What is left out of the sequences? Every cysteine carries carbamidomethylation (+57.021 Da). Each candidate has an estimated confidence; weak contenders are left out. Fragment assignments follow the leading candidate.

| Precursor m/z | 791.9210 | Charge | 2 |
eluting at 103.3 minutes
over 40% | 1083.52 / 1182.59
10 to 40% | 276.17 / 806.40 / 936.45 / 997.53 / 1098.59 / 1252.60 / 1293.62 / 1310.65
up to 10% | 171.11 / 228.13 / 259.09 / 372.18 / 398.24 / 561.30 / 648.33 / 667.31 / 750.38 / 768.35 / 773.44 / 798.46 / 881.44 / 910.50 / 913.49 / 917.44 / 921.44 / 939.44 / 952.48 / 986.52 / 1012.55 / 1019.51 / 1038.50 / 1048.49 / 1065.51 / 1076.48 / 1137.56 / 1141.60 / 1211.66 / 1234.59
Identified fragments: y7 773.44; y8 910.50; y9 997.53; y10 1098.59; y11 1211.66; b2 259.09; b3 372.18; b8 939.44; b9 1038.50; b10 1137.56; b11 1252.60; b8-H2O 921.44; b11-H2O 1234.59
Candidates, best first:
#1 EELLTSHEVVDLAK - confident, 99%
Formula: C69H115N17O25
Bonds covered: 10 of 13
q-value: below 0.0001
Measured neutral mass: 1581.827 Da
Looks chimeric with: AVDASEVDIYHLPR/2 at m/z 792.91, with b2 171.11; y6 798.46; y7 913.49; y8 1012.55; y9 1141.60

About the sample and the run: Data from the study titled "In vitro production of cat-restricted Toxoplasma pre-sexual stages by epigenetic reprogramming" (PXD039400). Species listed for the study: Homo sapiens and Toxoplasma gondii RH. Recorded for this sample: strain: RH AP2XII-1 mAID / AP2XI-2 mAID; material: infected human foreskin fibroblast cells; genotype: AP2XII-1 and AP2XI-2 conditional double knockdown (auxin-inducible degron); treatment: indole-3-acetic acid (AP2 depletion); time: 48 h; medium: DMEM with 10% fetal bovine serum. For digestion, trypsin was used. The peptides were measured on Q Exactive HF.